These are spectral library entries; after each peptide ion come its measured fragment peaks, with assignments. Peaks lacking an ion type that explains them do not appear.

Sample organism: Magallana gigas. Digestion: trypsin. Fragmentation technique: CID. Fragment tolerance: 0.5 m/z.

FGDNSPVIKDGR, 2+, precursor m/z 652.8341
644.26 <100%> precursor-H2O++
1073.55 <55%> b10
232.15 <52%> y2
784.56 <49%> y7
493.50 <41%> y9++
1074.57 <27%> b10 M+1
475.33 <21%> y4
1055.54 <20%> b10-H2O
785.59 <20%> y7 M+1
588.34 <17%> y5
551.02 <15%> y10++
871.46 <14%> y8
579.60 <12%> y11++
347.27 <10%> y3
813.44 <8%> b8-NH3
476.34 <8%> y4 M+1
872.61 <7%> y8 M+1
812.40 <5%> b8-H2O
504.29 <5%> b5-NH3
503.30 <5%> b5-H2O
589.45 <5%> y5 M+1
521.18 <5%> b5
830.46 <5%> b8
436.43 <4%> y8++
458.31 <4%> y4-NH3
985.67 <3%> y9
814.44 <3%> b8-NH3 M+1
958.42 <3%> b9
717.28 <3%> b7
831.45 <3%> b8 M+1
320.19 <3%> b3
Confidence: secure

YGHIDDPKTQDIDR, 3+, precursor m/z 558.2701
487.00 <100%> y8++
701.35 <40%> b6
702.33 <9%> b6 M+1
477.98 <9%> y8-H2O++
485.14 <5%> y12+++
747.38 <4%> y6
658.56 <3%> y11++
Confidence: secure

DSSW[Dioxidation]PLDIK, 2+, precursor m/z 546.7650
585.38 <100%> y5
537.85 <80%> precursor-H2O++
890.45 <48%> y7
508.20 <42%> b4
833.43 <22%> b7
260.22 <21%> y2
445.74 <20%> y7++
803.42 <19%> y6
490.25 <19%> b4-H2O
375.29 <12%> y3
946.42 <11%> b8
489.53 <10%> y8++
815.38 <9%> b7-H2O
928.34 <9%> b8-H2O
203.11 <9%> b2
718.44 <8%> b6
488.34 <5%> y4
Confidence: probable